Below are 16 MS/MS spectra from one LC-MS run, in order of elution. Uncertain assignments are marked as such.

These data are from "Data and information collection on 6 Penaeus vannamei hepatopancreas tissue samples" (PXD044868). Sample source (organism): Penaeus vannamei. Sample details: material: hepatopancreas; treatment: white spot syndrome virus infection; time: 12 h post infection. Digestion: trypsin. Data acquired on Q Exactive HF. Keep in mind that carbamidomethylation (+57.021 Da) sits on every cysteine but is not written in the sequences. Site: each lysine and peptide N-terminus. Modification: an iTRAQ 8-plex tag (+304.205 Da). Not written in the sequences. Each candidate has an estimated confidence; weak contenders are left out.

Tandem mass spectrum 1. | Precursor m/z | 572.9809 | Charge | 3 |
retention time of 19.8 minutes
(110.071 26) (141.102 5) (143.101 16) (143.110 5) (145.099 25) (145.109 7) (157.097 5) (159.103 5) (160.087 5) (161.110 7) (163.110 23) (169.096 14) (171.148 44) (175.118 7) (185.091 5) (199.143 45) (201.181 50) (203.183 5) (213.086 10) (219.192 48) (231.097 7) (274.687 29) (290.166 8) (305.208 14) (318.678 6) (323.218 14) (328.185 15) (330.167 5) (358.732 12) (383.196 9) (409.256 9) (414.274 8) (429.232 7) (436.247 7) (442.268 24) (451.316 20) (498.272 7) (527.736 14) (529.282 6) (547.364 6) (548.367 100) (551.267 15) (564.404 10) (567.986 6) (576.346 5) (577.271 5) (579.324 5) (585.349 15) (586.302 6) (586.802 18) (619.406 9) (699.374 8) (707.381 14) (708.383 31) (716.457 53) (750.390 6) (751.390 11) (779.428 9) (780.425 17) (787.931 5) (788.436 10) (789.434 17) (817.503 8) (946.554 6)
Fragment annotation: 564.404: y_2; 442.268: b_1; 579.324: b_2; 290.166: b_2^2; 318.678: b_3^2; 383.196: b_4^2; 527.736: b_6^2; 577.271: b_7^2; 547.364: y_2-17; 414.274: a_1; 110.071: immonium H; 305.208: cleaved tag
Match: HHGECEVKL
P(correct): 0.65
Lower-ranked matches: something else (0.35)
Neutral mass: 1715.921 Da

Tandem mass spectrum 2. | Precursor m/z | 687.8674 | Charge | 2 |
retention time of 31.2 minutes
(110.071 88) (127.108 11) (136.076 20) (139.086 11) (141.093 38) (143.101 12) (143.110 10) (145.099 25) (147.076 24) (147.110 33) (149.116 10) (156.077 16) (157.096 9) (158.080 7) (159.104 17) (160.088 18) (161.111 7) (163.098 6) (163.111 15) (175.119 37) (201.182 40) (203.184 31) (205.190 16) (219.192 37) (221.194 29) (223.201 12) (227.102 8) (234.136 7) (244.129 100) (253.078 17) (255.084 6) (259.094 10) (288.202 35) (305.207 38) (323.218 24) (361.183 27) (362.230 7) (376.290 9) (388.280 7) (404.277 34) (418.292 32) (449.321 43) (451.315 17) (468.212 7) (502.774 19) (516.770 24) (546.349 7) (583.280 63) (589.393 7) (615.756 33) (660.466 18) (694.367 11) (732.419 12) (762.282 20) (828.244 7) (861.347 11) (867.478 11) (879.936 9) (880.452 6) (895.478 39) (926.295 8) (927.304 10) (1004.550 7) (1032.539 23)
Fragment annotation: 147.076: y_1; 244.129: y_2; 418.292: b_1; 546.349: b_2; 732.419: b_4; 895.478: b_5; 1032.539: b_6; 516.770: b_6^2; 227.102: y_2-17; 867.478: a_5; 110.071: immonium H; 136.076: immonium Y
Match: LQEGYHVPQ
P(correct): 0.99
Calculated mass: 1373.7246 Da
Precursor mass error: -3.2 ppm
Backbone bonds with an ion: 7 of 8
Neutral mass: 1373.720 Da

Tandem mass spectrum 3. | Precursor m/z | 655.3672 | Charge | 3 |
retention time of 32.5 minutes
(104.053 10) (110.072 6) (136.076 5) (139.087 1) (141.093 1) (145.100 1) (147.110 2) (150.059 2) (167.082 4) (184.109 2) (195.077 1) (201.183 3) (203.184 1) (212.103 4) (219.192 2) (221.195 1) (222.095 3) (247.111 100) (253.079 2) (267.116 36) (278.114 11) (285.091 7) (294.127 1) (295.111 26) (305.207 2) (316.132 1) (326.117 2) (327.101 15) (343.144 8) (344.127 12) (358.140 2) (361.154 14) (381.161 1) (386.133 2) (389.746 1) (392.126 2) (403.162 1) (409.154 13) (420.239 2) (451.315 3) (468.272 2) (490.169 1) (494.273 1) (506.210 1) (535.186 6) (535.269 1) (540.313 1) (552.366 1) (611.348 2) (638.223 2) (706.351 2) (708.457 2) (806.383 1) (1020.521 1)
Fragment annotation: 451.315: y_1; 552.366: y_2; 708.457: y_4; 420.239: b_1; 535.269: b_2; 806.383: b_5; 1020.521: b_7; 110.072: immonium H
Match: DN[+0.9840]GVDITHVGVTK
P(correct): 0.75
Lower-ranked matches: something else (0.25)
Neutral mass: 1963.080 Da

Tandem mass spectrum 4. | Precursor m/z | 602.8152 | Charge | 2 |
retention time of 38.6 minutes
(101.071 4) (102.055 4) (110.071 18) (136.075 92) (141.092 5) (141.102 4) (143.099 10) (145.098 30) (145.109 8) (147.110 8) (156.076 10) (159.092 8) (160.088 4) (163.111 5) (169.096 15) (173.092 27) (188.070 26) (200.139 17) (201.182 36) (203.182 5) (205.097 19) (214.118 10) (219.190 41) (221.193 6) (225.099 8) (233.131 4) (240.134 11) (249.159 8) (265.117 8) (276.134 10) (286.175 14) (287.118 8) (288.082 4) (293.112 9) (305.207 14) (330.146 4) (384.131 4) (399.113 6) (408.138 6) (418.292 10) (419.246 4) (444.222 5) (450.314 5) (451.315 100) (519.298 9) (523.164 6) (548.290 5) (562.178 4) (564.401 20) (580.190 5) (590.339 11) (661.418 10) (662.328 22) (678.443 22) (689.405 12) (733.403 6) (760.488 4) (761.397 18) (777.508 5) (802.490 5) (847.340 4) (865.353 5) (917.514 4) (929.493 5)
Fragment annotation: 205.097: y_1; 276.134: y_2; 444.222: y_4; 419.246: b_1; 548.290: b_2; 662.328: b_3; 761.397: b_4; 929.493: b_6; 102.055: immonium E; 159.092: immonium W
Match: NENVPAAW
P(correct): 0.50
Lower-ranked matches: something else (0.50)
Neutral mass: 1203.616 Da

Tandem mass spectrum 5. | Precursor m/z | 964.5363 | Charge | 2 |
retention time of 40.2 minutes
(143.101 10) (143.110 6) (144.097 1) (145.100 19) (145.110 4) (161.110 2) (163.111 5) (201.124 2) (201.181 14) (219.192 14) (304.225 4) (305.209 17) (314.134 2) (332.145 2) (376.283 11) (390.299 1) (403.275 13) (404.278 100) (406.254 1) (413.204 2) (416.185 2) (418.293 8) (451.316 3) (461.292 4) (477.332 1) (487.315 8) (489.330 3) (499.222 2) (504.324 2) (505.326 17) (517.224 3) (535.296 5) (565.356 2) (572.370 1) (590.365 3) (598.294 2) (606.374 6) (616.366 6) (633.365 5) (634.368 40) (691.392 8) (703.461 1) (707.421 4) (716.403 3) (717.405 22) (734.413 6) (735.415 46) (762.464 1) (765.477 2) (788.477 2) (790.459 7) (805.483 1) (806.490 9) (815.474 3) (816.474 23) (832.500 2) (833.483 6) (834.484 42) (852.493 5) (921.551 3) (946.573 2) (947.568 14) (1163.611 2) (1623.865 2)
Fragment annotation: 451.316: y_1; 565.356: y_2; 765.477: y_4; 418.293: b_1; 489.330: b_2; 703.461: b_4; 832.500: b_5; 1163.611: b_8; 572.370: b_3-18; 390.299: a_1; 305.209: cleaved tag
Match: LATLESEDTVNK
P(correct): 0.80
Lower-ranked matches: something else (0.20)
Neutral mass: 1927.058 Da

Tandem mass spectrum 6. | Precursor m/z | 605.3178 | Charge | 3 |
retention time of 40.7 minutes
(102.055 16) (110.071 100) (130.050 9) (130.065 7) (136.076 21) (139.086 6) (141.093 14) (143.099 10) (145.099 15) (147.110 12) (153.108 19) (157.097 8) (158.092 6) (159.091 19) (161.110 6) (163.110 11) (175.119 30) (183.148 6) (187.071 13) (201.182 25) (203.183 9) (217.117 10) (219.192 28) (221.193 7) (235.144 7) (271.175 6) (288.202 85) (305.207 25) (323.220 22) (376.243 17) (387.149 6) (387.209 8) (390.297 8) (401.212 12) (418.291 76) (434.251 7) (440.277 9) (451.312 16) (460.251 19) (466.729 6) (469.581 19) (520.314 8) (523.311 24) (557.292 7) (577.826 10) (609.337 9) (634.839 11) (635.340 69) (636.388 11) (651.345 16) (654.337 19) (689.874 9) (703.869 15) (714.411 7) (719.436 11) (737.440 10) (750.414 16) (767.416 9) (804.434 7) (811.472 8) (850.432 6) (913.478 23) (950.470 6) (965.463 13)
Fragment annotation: 175.119: y_1; 950.470: y_10; 654.337: b_3; 767.416: b_4; 158.092: y_1-17; 466.729: y_10-18^2; 440.277: a_1; 102.055: immonium E; 136.076: immonium Y
Match: YGEIPTGGFAAEAAR
P(correct): 0.50
Lower-ranked matches: something else (0.50)
Neutral mass: 1812.932 Da

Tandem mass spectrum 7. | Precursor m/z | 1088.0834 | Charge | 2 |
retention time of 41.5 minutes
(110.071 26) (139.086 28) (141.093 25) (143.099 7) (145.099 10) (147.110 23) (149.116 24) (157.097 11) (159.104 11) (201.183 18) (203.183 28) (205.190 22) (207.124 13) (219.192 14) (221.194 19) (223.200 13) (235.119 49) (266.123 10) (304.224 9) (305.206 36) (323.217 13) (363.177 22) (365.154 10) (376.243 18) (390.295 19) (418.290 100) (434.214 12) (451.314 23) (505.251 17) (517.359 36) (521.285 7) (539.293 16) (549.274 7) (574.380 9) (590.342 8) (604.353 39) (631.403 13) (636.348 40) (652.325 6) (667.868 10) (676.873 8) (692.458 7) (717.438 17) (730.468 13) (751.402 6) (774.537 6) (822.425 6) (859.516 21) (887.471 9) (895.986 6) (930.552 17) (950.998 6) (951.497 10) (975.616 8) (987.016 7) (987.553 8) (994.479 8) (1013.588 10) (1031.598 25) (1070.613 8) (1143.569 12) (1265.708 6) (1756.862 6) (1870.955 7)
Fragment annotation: 451.314: y_1; 774.537: y_4; 521.285: b_2; 652.325: b_3; 994.479: b_6
Match: SEMVQDYDEPILK
P(correct): 0.60
Lower-ranked matches: something else (0.40)
Neutral mass: 2174.152 Da

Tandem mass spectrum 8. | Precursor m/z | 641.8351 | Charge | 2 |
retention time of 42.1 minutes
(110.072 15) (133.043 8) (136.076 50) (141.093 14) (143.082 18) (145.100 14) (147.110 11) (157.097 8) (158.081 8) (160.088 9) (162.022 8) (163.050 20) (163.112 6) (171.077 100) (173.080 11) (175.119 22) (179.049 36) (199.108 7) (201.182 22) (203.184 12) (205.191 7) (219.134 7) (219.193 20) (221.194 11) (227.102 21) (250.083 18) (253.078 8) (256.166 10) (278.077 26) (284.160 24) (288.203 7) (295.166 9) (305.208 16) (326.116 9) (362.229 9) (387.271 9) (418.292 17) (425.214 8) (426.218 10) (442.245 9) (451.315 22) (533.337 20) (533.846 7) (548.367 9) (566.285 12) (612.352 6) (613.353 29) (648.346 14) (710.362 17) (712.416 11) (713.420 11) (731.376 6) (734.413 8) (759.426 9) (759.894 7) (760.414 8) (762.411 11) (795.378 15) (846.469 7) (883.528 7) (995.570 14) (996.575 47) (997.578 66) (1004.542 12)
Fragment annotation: none made
Match: unknown
Neutral mass: 1281.656 Da

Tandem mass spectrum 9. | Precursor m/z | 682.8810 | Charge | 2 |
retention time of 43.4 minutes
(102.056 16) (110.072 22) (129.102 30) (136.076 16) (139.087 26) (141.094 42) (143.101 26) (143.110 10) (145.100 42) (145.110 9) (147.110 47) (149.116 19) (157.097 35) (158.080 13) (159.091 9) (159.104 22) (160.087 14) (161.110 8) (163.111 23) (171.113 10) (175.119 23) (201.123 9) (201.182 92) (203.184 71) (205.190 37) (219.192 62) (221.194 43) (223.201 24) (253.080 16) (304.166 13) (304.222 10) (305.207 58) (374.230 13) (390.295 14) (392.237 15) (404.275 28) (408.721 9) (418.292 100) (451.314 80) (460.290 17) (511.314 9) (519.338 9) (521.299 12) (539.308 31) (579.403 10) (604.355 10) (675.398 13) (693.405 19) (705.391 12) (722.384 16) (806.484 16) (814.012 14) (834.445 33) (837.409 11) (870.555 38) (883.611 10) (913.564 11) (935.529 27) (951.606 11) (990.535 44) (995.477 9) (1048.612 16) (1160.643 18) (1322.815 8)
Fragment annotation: 418.292: b_1; 604.355: b_3; 834.445: b_5; 990.535: b_7; 1160.643: b_9; 390.295: a_1; 102.056: immonium E
Match: LGETEVGLGVS
P(correct): 0.50
Lower-ranked matches: something else (0.50)
Neutral mass: 1363.747 Da

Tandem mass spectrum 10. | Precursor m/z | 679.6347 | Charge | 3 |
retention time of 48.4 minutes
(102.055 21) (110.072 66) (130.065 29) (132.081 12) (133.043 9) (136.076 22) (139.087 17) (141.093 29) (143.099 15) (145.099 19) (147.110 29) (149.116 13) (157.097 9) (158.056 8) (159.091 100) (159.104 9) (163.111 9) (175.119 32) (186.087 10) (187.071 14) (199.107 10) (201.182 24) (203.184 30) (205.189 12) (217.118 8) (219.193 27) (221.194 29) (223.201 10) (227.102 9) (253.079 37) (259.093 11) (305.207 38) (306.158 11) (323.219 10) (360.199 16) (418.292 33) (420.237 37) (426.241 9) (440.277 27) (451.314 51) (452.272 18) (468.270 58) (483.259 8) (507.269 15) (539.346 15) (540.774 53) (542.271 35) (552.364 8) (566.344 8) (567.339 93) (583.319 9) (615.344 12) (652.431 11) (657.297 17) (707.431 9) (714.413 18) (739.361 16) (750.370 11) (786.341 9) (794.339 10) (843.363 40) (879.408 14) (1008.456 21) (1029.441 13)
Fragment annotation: 175.119: y_1; 542.271: y_4; 657.297: y_5; 786.341: y_6; 843.363: y_7; 1029.441: y_8; 420.237: b_1; 507.269: b_2; 750.370: b_4; 879.408: b_5; 1008.456: b_6; 102.055: immonium E; 136.076: immonium Y; 159.091: immonium W
Match: N[+0.9840]SWGEEWGEDGYFR
P(correct): 0.99
Calculated mass: 2035.8855 Da
Precursor mass error: -1.6 ppm
Backbone bonds with an ion: 10 of 13
Neutral mass: 2035.882 Da

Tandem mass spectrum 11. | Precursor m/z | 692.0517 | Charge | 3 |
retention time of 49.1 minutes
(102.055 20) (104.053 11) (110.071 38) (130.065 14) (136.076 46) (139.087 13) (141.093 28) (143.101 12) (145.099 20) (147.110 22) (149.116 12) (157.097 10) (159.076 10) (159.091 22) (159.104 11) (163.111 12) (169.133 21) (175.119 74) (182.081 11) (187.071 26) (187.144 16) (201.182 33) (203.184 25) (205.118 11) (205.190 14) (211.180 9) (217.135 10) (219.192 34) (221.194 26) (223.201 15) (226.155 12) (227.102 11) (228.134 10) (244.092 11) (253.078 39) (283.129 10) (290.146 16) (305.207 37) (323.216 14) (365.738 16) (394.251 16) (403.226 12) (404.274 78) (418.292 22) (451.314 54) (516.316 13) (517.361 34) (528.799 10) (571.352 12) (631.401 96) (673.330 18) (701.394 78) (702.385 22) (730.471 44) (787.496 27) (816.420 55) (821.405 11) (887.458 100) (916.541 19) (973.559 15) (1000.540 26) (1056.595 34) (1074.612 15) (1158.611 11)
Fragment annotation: 175.119: y_1; 290.146: y_2; 403.226: y_3; 516.316: y_4; 701.394: y_6; 816.420: y_7; 887.458: y_8; 1000.540: y_9; 1158.611: y_11; 517.361: b_2; 631.401: b_3; 730.471: b_4; 787.496: b_5; 916.541: b_6; 973.559: b_7; 1074.612: b_8; 1056.595: b_8-18; 157.097: VG internal; 159.076: GT internal; 187.071: GE internal; 228.134: LN internal; 244.092: GEG internal; 102.055: immonium E
Match: VLNVGEGTIADGQLLDR
P(correct): 0.99
Calculated mass: 2073.1373 Da
Precursor mass error: -1.9 ppm
Backbone bonds with an ion: 14 of 16
Neutral mass: 2073.133 Da

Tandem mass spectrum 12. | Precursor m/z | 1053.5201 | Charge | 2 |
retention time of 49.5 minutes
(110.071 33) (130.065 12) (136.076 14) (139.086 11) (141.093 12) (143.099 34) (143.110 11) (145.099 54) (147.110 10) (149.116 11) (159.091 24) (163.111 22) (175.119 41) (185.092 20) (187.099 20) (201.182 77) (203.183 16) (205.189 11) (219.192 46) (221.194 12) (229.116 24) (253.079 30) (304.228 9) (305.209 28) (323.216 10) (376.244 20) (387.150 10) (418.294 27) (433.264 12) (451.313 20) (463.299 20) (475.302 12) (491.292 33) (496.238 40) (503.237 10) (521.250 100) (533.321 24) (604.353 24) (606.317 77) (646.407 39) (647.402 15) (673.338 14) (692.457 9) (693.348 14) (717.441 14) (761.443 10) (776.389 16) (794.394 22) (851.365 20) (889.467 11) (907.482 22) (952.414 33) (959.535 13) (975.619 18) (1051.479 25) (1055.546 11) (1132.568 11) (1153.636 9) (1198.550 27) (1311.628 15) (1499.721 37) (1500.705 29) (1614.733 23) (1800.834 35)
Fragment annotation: 175.119: y_1; 521.250: y_4; 851.365: y_8; 952.414: y_9; 1051.479: y_10; 1198.550: y_11; 1311.628: y_12; 1499.721: y_14; 1614.733: y_15; 491.292: b_1; 606.317: b_2; 693.348: b_3; 794.394: b_4; 907.482: b_5; 503.237: y_4-18; 776.389: b_4-18; 889.467: b_5-18; 463.299: a_1; 159.091: immonium W
Match: WDSTLFVTGSADQSMR with an M+1 precursor
P(correct): 0.99
Calculated mass: 2104.0202 Da
Backbone bonds with an ion: 10 of 15
Neutral mass: 2105.026 Da (M+1 peak)

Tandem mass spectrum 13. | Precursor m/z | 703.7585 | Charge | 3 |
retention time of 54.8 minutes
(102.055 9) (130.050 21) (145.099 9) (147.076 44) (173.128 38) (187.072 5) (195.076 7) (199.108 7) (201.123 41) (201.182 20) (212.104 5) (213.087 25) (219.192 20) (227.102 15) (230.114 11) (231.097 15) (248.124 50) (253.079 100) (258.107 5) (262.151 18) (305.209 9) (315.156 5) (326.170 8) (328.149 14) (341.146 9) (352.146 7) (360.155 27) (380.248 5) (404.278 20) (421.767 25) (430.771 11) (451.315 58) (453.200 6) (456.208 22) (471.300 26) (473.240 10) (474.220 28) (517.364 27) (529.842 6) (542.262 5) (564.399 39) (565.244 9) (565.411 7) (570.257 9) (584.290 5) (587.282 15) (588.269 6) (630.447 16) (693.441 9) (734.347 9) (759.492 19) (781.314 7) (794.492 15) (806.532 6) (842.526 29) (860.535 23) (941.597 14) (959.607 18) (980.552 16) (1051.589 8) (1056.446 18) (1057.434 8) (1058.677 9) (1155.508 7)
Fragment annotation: 451.315: y_1; 564.399: y_2; 693.441: y_3; 794.492: y_4; 980.552: y_6; 1051.589: y_7; 404.278: b_1; 517.364: b_2; 630.447: b_3; 759.492: b_4; 860.535: b_5; 959.607: b_6; 1058.677: b_7; 842.526: b_5-18; 941.597: b_6-18; 258.107: AGE internal; 102.055: immonium E; 305.209: cleaved tag
Match: VILETVVAGETELK
P(correct): 0.99
Calculated mass: 2108.2554 Da
Precursor mass error: -0.8 ppm
Backbone bonds with an ion: 12 of 13
Neutral mass: 2108.254 Da

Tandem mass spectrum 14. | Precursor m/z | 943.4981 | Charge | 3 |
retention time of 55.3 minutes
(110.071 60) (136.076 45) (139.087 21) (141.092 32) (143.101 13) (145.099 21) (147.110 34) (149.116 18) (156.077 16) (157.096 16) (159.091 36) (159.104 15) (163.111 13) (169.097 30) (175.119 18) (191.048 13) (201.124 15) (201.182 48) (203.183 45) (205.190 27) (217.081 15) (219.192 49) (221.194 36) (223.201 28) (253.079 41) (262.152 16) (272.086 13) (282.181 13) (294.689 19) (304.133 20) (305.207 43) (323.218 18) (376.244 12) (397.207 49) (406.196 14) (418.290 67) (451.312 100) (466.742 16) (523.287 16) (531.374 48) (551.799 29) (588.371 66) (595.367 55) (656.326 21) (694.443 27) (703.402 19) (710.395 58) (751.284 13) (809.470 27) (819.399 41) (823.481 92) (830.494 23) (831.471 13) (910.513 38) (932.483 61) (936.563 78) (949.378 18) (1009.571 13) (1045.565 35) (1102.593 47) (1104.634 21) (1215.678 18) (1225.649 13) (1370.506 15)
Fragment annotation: 451.312: y_1; 595.367: y_3; 710.395: y_4; 809.470: y_5; 910.513: y_6; 1009.571: y_7; 1225.649: y_9; 656.326: b_3; 819.399: b_4; 932.483: b_5; 1045.565: b_6; 1102.593: b_7; 1215.678: b_8; 136.076: immonium Y
Match: GYMYILGLSDSVSEVTVDGSK
P(correct): 0.99
Calculated mass: 2827.4775 Da
Precursor mass error: -1.8 ppm
Backbone bonds with an ion: 13 of 20
Neutral mass: 2827.472 Da

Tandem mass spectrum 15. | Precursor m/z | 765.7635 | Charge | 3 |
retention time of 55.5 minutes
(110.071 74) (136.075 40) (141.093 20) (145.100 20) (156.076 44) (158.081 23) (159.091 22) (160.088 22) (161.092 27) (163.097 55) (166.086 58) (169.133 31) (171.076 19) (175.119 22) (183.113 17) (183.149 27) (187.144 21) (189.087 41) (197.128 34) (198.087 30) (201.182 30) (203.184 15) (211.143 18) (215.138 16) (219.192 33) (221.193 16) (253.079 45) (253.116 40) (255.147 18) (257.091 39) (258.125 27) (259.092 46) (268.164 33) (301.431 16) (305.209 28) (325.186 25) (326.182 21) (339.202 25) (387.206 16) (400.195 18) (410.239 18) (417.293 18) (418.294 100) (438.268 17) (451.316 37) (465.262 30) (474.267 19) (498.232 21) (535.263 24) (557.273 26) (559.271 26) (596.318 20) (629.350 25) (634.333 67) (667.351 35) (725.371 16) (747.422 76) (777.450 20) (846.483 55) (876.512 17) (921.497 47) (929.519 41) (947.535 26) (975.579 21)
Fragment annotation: 156.076: y_1; 255.147: y_2; 326.182: y_3; 725.371: y_7; 921.497: y_9; 535.263: b_2; 634.333: b_3; 747.422: b_4; 846.483: b_5; 947.535: b_6; 929.519: b_6-18; 268.164: PVA internal; 339.202: PVAA internal; 400.195: AAAW internal; 410.239: PVAAA internal; 596.318: PVAAAW internal; 110.071: immonium H; 159.091: immonium W; 305.209: cleaved tag
Match: DDVIVTLNTVPVAAAWAVH
P(correct): 0.99
Calculated mass: 2294.2577 Da
Precursor mass error: +4.8 ppm
Backbone bonds with an ion: 10 of 18
Neutral mass: 2294.269 Da

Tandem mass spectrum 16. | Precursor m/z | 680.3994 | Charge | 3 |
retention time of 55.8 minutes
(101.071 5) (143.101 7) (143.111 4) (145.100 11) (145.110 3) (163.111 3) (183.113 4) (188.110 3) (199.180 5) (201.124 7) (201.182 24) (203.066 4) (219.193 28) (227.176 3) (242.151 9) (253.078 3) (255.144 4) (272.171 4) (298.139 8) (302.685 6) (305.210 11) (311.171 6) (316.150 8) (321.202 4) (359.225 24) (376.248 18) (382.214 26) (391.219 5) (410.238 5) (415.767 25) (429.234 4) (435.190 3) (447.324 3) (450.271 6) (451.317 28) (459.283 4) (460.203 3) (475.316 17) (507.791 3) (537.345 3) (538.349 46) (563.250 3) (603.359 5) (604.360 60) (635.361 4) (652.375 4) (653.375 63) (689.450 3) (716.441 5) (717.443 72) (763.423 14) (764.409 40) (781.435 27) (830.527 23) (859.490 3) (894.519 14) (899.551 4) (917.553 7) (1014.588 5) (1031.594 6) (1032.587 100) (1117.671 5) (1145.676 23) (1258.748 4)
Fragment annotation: 451.317: y_1; 538.349: y_2; 653.375: y_3; 781.435: y_4; 391.219: y_4^2; 894.519: y_5; 376.248: b_1; 475.316: b_2; 604.360: b_3; 717.443: b_4; 830.527: b_5; 917.553: b_6; 1032.587: b_7; 1145.676: b_8; 1258.748: b_9; 635.361: y_3-18; 763.423: y_4-18; 764.409: y_4-17; 382.214: y_4-18^2; 899.551: b_6-18; 447.324: a_2; 689.450: a_4; 1117.671: a_8; 183.113: LS-18 internal; 199.180: IL-28 internal; 201.124: LS internal; 203.066: SD internal; 227.176: IL internal; 242.151: IQ internal; 298.139: LSD-18 internal; 316.150: LSD internal; 429.234: ILSD internal; 101.071: immonium Q; 305.210: cleaved tag
Match: AVEILSDIIQN[+0.9840]SK
P(correct): 0.99
Calculated mass: 2038.1771 Da
Precursor mass error: -0.4 ppm
Backbone bonds with an ion: 12 of 12
Neutral mass: 2038.176 Da